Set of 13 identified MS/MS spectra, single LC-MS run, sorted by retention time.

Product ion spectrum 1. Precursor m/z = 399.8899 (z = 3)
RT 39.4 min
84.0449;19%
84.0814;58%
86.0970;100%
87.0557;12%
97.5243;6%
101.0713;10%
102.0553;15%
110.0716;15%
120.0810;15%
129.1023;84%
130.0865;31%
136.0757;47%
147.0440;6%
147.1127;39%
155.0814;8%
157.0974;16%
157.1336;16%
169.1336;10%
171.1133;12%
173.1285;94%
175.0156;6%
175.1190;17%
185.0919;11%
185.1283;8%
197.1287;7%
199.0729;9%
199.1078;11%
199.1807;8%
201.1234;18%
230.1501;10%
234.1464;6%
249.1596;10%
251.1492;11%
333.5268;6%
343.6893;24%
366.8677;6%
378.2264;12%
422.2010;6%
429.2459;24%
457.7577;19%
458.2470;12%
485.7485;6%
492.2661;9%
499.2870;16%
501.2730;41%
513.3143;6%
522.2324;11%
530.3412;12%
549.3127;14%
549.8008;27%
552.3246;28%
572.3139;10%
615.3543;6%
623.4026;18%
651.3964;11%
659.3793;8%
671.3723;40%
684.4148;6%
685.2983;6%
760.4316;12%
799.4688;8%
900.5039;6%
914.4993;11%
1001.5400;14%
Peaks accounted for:
- E-H2O immonium, 84.0449
- K-NH3 immonium, 84.0814
- L/I immonium, 86.0970
- N immonium, 87.0557
- E immonium, 102.0553
- y1-H2O, 129.1023
- y1-NH3, 130.0865
- y1, 147.1127
- a2, 169.1336
- b2, 197.1287
- y10+++, 366.8677
- y7++, 429.2459
- y8++, 457.7577
- y9-H2O++, 492.2661
- y9++, 501.2730
- y4-NH3, 513.3143
- y4, 530.3412
- y10++, 549.8008
- y5, 659.3793
- y6, 760.4316
- y8, 914.4993
- y9, 1001.5400
Suggested sequence: VPSGPTENLRK (0.99)
Intensity explained: 48%
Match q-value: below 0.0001

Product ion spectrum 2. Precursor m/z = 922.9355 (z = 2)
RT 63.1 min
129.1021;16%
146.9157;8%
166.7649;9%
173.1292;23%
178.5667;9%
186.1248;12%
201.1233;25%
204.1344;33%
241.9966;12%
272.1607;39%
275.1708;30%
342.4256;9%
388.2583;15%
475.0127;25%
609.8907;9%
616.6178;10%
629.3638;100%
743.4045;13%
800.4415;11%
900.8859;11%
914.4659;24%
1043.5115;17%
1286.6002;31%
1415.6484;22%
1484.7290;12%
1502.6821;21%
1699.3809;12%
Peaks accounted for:
- y1-H2O, 129.1021
- a2, 173.1292
- y2-H2O, 186.1248
- b2, 201.1233
- y2, 204.1344
- b3, 272.1607
- y3, 275.1708
- y4, 388.2583
- y7, 629.3638
- y8, 743.4045
- y10, 914.4659
- y11, 1043.5115
- y13, 1286.6002
- y14, 1415.6484
- y15, 1502.6821
Suggested sequence: SLAASEDQENGNPGSLAGK (0.99)
Intensity explained: 75%
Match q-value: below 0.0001

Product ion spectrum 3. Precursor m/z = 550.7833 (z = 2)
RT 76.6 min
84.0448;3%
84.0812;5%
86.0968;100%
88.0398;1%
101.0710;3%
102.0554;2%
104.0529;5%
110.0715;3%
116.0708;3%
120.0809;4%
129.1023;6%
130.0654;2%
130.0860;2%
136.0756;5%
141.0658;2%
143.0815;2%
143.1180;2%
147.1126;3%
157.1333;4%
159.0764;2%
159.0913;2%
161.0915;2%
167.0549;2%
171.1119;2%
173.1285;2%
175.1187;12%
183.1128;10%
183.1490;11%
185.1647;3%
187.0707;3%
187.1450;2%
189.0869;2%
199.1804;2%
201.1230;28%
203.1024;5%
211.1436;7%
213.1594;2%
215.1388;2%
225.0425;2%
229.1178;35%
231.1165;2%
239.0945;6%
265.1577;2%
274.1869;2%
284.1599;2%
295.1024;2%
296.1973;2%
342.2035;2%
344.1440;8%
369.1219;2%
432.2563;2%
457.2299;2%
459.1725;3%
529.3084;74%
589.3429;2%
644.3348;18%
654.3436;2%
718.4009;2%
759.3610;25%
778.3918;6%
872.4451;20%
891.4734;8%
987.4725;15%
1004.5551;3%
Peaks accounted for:
- L/I immonium, 86.0968
- D immonium, 88.0398
- internal SA-H2O, 141.0658
- internal AV-CO, 143.1180
- internal SA, 159.0764
- internal AV, 171.1119
- y1, 175.1187
- a2, 201.1230
- b2, 229.1178
- y5++, 265.1577
- y2, 274.1869
- b3, 342.2035
- internal DLD, 344.1440
- y4, 432.2563
- b4, 457.2299
- internal DLDD, 459.1725
- y5, 529.3084
- y6, 644.3348
- y7, 759.3610
- y8, 872.4451
- y9, 987.4725
Suggested sequence: LDLDDPSAVR (0.99)
Intensity explained: 71%
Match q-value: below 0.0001

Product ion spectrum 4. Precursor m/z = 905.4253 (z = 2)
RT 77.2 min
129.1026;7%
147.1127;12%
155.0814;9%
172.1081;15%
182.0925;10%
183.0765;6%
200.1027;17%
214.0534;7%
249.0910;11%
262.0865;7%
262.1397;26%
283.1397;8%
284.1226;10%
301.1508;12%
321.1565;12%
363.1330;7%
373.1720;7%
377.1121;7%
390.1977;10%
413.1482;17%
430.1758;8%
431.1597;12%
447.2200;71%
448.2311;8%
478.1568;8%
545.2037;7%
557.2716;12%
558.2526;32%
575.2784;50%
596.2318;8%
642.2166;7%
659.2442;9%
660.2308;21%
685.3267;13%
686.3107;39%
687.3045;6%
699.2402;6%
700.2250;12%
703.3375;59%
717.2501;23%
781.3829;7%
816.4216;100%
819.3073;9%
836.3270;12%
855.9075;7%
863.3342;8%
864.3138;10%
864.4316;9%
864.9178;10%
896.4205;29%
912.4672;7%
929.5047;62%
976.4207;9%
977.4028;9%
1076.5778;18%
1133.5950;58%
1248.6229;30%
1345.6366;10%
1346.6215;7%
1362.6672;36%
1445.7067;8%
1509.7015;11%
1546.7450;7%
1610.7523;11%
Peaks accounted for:
- y1-H2O, 129.1026
- y1, 147.1127
- a2, 172.1081
- b2-H2O, 182.0925
- b2-NH3, 183.0765
- b2, 200.1027
- internal TM(ox), 249.0910
- internal M(ox)N, 262.0865
- y2, 262.1397
- b3-H2O, 283.1397
- b3-NH3, 284.1226
- b3, 301.1508
- internal TM(ox)N, 363.1330
- y3-NH3, 373.1720
- internal M(ox)ND, 377.1121
- y3, 390.1977
- b4-H2O, 430.1758
- b4-NH3, 431.1597
- y4, 447.2200
- internal TM(ox)ND, 478.1568
- b5-NH3, 545.2037
- y5-H2O, 557.2716
- y5-NH3, 558.2526
- y5, 575.2784
- b6-H2O, 659.2442
- b6-NH3, 660.2308
- y6-H2O, 685.3267
- y6-NH3, 686.3107
- y6, 703.3375
- b7-NH3, 717.2501
- y7, 816.4216
- b8-H2O, 863.3342
- b8-NH3, 864.3138
- prec-H2O++, 896.4205
- y8, 929.5047
- b9-H2O, 976.4207
- b9-NH3, 977.4028
- y9, 1076.5778
- y10, 1133.5950
- y11, 1248.6229
- y12, 1362.6672
- y13-CH4SO, 1445.7067
- y13, 1509.7015
- y14-CH4SO, 1546.7450
- y14, 1610.7523
Suggested sequence: QATM(ox)NDGFILQQGQDK (0.99)
Intensity explained: 85%
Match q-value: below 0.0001

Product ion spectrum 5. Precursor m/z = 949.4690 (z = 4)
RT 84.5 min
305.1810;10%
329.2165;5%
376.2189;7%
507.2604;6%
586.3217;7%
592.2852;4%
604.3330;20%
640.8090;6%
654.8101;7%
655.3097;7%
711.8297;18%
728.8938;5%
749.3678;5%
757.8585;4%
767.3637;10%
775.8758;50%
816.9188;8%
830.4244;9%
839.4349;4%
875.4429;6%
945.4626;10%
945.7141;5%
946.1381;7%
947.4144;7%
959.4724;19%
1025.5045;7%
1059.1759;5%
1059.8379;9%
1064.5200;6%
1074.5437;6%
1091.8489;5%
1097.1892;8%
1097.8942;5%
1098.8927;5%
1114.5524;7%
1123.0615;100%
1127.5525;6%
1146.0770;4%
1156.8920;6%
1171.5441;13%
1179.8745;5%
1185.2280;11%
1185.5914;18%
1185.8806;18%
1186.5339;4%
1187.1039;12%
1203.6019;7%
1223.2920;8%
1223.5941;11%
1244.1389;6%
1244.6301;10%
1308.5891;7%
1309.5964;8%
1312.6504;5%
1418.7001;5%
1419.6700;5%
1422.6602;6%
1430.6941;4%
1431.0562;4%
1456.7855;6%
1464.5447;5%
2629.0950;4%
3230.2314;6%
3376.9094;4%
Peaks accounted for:
- y3, 305.1810
- b3, 329.2165
- y4, 376.2189
- y5, 507.2604
- b6-H2O, 586.3217
- internal PDHNK, 592.2852
- b6, 604.3330
- b12++, 654.8101
- b12++ iso1, 655.3097
- b13++, 711.8297
- b14-NH3++, 767.3637
- b14++, 775.8758
- y16++, 816.9188
- b8, 830.4244
- y25+++, 875.4429
- y27+++, 946.1381
- b9, 959.4724
- b30+++, 1059.1759
- y30+++, 1064.5200
- y21++, 1074.5437
- y22-NH3++, 1114.5524
- y22++, 1123.0615
- b11, 1171.5441
- y34+++, 1185.2280
- y12-H2O, 1185.5914
- y23++, 1187.1039
- y12, 1203.6019
- y24++, 1244.1389
- y24++ iso1, 1244.6301
- b12, 1308.5891
- b12 iso1, 1309.5964
- y25++, 1312.6504
- y27++, 1418.7001
- b13, 1422.6602
Suggested sequence: KLSSSTPEEPDHNKPVEGTETATRPATNAELMASAK (0.90)
Intensity explained: 70%
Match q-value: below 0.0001

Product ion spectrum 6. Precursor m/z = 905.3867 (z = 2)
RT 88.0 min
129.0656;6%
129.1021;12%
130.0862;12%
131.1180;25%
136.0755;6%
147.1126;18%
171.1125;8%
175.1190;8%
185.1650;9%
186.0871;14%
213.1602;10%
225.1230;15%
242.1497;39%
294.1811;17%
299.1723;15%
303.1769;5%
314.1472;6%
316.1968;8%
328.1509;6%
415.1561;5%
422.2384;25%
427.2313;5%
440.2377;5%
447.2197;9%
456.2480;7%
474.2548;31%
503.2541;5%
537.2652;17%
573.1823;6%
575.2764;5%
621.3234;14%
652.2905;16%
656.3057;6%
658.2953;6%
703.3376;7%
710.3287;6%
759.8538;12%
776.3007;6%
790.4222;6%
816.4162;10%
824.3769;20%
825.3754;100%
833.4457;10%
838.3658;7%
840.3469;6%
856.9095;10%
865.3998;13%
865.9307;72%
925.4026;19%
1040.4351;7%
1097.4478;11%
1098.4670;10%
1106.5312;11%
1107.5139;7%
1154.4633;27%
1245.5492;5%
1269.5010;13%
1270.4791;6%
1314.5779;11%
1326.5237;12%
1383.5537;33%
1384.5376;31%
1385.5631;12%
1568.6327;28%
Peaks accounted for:
- y1-H2O, 129.1021
- y1-NH3, 130.0862
- y1, 147.1126
- b2-NH3, 225.1230
- b2, 242.1497
- y2, 294.1811
- b3, 299.1723
- internal QGQ, 314.1472
- y4, 422.2384
- b4, 427.2313
- y5, 537.2652
- y6, 652.2905
- b7, 656.3057
- y16-NH3++, 776.3007
- y7, 838.3658
- y17-NH3++, 840.3469
- y8, 925.4026
- y9, 1040.4351
- y10, 1097.4478
- y11, 1154.4633
- y12, 1269.5010
- y13, 1326.5237
- y14, 1383.5537
- y16, 1568.6327
Suggested sequence: LQGQGGDGGDSWDDGAFK (0.99)
Intensity explained: 40%
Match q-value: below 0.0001

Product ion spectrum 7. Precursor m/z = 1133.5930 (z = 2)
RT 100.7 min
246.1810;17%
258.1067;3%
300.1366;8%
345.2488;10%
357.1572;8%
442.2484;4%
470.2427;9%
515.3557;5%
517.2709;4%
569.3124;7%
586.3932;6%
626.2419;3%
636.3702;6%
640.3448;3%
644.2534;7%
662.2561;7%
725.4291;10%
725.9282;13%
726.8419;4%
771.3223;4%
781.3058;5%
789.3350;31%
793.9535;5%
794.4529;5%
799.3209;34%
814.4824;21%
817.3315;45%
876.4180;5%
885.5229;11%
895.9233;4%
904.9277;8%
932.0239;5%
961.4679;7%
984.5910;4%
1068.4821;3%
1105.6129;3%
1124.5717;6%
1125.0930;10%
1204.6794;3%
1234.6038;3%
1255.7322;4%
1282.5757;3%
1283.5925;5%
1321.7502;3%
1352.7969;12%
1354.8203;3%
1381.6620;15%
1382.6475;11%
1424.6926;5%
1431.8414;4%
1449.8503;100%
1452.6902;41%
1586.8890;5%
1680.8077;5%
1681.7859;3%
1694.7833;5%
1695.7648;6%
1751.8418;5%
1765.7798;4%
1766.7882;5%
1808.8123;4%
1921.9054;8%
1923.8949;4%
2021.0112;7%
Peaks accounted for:
- y2, 246.1810
- b3-H2O, 258.1067
- internal APM, 300.1366
- y3, 345.2488
- internal PMAG, 357.1572
- internal PMAGL, 470.2427
- y5, 515.3557
- internal PMAGLV, 569.3124
- y6, 586.3932
- b7-H2O, 662.2561
- y15++, 725.4291
- y15++ iso1, 725.9282
- b15++, 726.8419
- a8, 789.3350
- y16++, 793.9535
- y16++ iso1, 794.4529
- b8-H2O, 799.3209
- y8, 814.4824
- b8, 817.3315
- b18++, 876.4180
- y9, 885.5229
- b19-H2O++, 895.9233
- b19++, 904.9277
- b20++, 961.4679
- y10, 984.5910
- prec-H2O++, 1124.5717
- prec-NH3++, 1125.0930
- y13, 1255.7322
- b13, 1282.5757
- y14, 1352.7969
- b14, 1381.6620
- a15, 1424.6926
- y15-H2O, 1431.8414
- y15, 1449.8503
- b15, 1452.6902
- y16, 1586.8890
- b17, 1680.8077
- b18, 1751.8418
- b20, 1921.9054
- b21, 2021.0112
Suggested sequence: TSSETSSHPPGTIVAPMAGLVVK (0.99)
Intensity explained: 82%
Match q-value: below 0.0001

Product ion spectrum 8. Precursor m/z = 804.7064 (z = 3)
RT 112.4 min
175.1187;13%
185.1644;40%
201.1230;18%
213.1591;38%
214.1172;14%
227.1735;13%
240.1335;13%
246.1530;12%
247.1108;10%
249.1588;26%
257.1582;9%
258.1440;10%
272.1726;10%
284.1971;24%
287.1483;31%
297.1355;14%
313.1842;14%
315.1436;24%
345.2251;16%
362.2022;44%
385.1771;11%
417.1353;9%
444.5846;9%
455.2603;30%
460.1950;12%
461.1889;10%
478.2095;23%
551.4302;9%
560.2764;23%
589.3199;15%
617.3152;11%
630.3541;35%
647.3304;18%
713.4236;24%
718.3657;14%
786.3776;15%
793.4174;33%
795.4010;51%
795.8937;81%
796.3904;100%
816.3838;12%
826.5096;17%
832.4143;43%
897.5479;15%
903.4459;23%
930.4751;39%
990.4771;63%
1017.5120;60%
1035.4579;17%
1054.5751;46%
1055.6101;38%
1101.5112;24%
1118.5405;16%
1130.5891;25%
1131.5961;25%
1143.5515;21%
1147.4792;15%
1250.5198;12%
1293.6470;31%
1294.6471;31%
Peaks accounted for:
- a2, 185.1644
- b2, 213.1591
- y2-H2O, 257.1582
- y2-NH3, 258.1440
- b3, 284.1971
- y3, 362.2022
- y5, 589.3199
- y7, 832.4143
- y8, 903.4459
- y9, 990.4771
- y10-NH3, 1101.5112
- y10, 1118.5405
- b11, 1147.4792
Suggested sequence: IVAASSDWDSDFQSADQNLSQK (0.90)
Intensity explained: 24%
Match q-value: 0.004
Apparently also in the isolation window: QWYLSHYGVELGR, 2+, precursor 804.40. Ions: y1 175.1187, b2 315.1436, y3 345.2251, b3 478.2095, y6 630.3541, y7 793.4174, y8 930.4751, y9 1017.5120, b8 1035.4579, y10 1130.5891, y11 1293.6470

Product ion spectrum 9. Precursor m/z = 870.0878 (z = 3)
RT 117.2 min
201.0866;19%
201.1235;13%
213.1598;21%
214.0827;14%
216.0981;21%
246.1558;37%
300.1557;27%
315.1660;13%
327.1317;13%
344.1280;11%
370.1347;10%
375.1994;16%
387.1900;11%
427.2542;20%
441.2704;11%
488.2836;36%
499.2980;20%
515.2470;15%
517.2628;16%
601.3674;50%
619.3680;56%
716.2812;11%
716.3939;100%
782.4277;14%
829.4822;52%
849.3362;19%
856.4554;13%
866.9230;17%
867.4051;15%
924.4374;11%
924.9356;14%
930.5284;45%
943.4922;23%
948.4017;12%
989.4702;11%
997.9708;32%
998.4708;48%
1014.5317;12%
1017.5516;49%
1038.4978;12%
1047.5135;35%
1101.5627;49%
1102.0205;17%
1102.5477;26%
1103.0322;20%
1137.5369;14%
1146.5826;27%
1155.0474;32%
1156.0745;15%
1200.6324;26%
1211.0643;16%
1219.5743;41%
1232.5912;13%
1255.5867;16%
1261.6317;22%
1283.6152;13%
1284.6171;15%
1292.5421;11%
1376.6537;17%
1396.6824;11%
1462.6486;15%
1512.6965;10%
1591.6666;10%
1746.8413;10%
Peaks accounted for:
- internal AE, 201.0866
- internal SQ, 216.0981
- y2, 246.1558
- b3, 300.1557
- internal SQV, 315.1660
- y3, 375.1994
- b4, 387.1900
- internal ILEA, 427.2542
- y4, 488.2836
- b5, 515.2470
- y5, 601.3674
- y6, 716.3939
- y7, 829.4822
- y15++, 866.9230
- y16++, 924.4374
- y16++ iso1, 924.9356
- y8, 930.5284
- y17++, 997.9708
- y17++ iso1, 998.4708
- y9, 1017.5516
- y18-H2O++, 1038.4978
- y18++, 1047.5135
- y19-NH3++, 1103.0322
- y20++, 1155.0474
- y21-NH3++, 1211.0643
- y21++, 1219.5743
- b11, 1232.5912
- y11, 1261.6317
- y12, 1376.6537
- b13, 1462.6486
Suggested sequence: VAESQVFDREADDESTIDILEAR (0.99)
Intensity explained: 59%
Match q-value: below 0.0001

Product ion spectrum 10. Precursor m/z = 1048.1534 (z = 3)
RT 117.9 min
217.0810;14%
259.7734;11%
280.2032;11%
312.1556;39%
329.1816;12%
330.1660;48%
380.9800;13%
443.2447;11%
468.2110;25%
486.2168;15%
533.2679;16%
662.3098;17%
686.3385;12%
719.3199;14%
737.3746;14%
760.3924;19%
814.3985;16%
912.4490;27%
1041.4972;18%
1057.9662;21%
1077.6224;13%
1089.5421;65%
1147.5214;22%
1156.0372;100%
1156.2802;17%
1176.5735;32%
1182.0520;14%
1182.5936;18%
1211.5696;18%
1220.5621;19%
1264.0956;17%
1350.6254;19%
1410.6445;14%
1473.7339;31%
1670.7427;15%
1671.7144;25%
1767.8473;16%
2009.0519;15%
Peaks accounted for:
- internal SE, 217.0810
- b3-H2O, 312.1556
- b3, 330.1660
- b4, 443.2447
- y5, 533.2679
- y6, 662.3098
- b7-H2O, 686.3385
- b8-H2O, 814.3985
- y8, 912.4490
- y9, 1041.4972
- y19++, 1057.9662
- y21-NH3++, 1147.5214
- y21++, 1156.0372
- y22-NH3++, 1211.5696
- y25++, 1350.6254
- y16, 1767.8473
Suggested sequence: ISELSSSQPVSEMGDQAQNLEHLEAATDR (0.90)
Intensity explained: 49%
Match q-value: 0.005

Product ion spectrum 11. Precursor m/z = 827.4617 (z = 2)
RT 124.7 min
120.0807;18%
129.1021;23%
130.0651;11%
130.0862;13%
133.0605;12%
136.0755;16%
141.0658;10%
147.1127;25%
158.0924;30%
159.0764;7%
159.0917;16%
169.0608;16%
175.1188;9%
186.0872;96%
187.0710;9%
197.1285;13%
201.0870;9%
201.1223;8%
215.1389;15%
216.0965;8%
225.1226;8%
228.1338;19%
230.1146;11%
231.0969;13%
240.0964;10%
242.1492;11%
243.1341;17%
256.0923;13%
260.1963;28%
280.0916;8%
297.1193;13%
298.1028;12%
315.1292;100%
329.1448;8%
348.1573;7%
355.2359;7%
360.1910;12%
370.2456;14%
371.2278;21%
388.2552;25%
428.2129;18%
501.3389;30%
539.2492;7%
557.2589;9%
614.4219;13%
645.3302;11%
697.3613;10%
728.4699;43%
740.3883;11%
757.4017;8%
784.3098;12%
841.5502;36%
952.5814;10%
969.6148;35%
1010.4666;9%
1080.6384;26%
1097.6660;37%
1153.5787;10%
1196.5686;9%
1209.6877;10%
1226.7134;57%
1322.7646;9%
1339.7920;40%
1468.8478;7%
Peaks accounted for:
- y1-H2O, 129.1021
- y1-NH3, 130.0862
- y1, 147.1127
- a2, 158.0924
- b2-NH3, 169.0608
- b2, 186.0872
- internal AE, 201.0870
- internal EL-CO, 215.1389
- internal EL-H2O, 225.1226
- internal LN, 228.1338
- internal QL, 242.1492
- internal EL, 243.1341
- y2, 260.1963
- b3-H2O, 297.1193
- b3-NH3, 298.1028
- b3, 315.1292
- internal LLQ, 355.2359
- y3-H2O, 370.2456
- y3-NH3, 371.2278
- y3, 388.2552
- b4, 428.2129
- y4, 501.3389
- b5-H2O, 539.2492
- b5, 557.2589
- y5, 614.4219
- y6, 728.4699
- y7, 841.5502
- y8-NH3, 952.5814
- y8, 969.6148
- y9-NH3, 1080.6384
- y9, 1097.6660
- b10, 1153.5787
- y10-NH3, 1209.6877
- y10, 1226.7134
- y11-NH3, 1322.7646
- y11, 1339.7920
- y12, 1468.8478
Suggested sequence: NAELEQQLNLLQLK (0.99)
Intensity explained: 76%
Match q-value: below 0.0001

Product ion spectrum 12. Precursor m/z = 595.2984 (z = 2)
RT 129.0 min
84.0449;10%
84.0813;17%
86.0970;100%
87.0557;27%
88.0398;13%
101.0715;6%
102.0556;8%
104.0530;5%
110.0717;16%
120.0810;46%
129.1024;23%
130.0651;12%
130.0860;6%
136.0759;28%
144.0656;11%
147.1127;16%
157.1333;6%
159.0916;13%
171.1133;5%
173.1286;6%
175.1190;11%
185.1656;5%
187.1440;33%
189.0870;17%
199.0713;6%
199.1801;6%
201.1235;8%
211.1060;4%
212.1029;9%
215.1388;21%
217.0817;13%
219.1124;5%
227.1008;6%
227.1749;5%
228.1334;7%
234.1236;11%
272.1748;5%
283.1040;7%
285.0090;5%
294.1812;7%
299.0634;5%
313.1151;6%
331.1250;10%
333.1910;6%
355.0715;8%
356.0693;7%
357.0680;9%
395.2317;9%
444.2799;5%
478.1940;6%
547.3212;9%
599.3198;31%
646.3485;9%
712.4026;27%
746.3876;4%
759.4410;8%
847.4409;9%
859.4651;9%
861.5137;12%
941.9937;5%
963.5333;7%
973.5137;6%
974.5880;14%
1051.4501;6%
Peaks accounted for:
- K-NH3 immonium, 84.0813
- L/I immonium, 86.0970
- N immonium, 87.0557
- a1, 88.0398
- F immonium, 120.0810
- y1-H2O, 129.1024
- y1-NH3, 130.0860
- y1, 147.1127
- internal IG, 171.1133
- a2, 189.0870
- b2-H2O, 199.0713
- b2, 217.0817
- y2, 294.1812
- b3-H2O, 313.1151
- b3, 331.1250
- y3, 395.2317
- b4, 478.1940
- y5, 599.3198
- y6, 712.4026
- y7, 859.4651
- y8, 973.5137
Suggested sequence: DTNFIGFTFK (0.99)
Intensity explained: 51%
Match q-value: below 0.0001

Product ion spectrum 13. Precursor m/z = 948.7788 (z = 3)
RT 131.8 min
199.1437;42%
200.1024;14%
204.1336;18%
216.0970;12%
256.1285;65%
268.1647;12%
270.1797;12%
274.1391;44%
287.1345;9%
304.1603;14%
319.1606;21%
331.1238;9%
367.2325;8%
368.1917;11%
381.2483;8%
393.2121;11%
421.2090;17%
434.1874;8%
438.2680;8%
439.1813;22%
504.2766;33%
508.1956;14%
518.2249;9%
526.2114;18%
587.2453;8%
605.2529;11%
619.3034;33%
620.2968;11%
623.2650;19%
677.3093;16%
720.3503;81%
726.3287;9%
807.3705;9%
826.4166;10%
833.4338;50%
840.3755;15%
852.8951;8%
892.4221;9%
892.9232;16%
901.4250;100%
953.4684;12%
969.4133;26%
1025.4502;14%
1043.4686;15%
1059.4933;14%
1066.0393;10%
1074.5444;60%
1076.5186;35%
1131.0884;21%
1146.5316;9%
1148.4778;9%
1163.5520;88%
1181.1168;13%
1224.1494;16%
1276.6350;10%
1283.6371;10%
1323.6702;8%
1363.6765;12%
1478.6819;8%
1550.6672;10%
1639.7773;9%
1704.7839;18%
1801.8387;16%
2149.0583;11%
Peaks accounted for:
- internal SQ, 216.0970
- b3-H2O, 256.1285
- b3, 274.1391
- y2-NH3, 287.1345
- y2, 304.1603
- internal SQD, 331.1238
- a4, 393.2121
- b4, 421.2090
- internal TSSY, 439.1813
- y4, 504.2766
- internal PPEDS, 526.2114
- b6, 619.3034
- internal PTSSYS, 623.2650
- y6, 720.3503
- y7, 833.4338
- y15++, 852.8951
- y16-H2O++, 892.4221
- y16-H2O++ iso1, 892.9232
- y16++, 901.4250
- b10-H2O, 1025.4502
- b10, 1043.4686
- y9-NH3, 1059.4933
- y9, 1076.5186
- y10-NH3, 1146.5316
- y10, 1163.5520
- y11, 1276.6350
- y12, 1363.6765
- y13, 1478.6819
- b15-H2O, 1550.6672
- y15, 1704.7839
- y16, 1801.8387
Suggested sequence: SSVFPTSSYSPPEDSLSQDITDTVER (0.90)
Intensity explained: 63%
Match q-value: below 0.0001

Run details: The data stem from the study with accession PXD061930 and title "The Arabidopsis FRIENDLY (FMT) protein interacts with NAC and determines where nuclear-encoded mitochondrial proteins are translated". The biological material was derived from Arabidopsis thaliana. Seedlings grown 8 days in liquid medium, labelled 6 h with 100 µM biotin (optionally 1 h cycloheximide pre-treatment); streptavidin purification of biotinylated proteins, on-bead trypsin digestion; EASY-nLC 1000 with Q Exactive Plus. Sample details: material: seedlings; time: 8 days growth, 6 h biotin labelling; medium: liquid medium; extract: streptavidin-purified biotinylated proteins, on-bead trypsin digest. The peptides come from proteins digested with trypsin. The instrument in this experiment was Q Exactive Plus.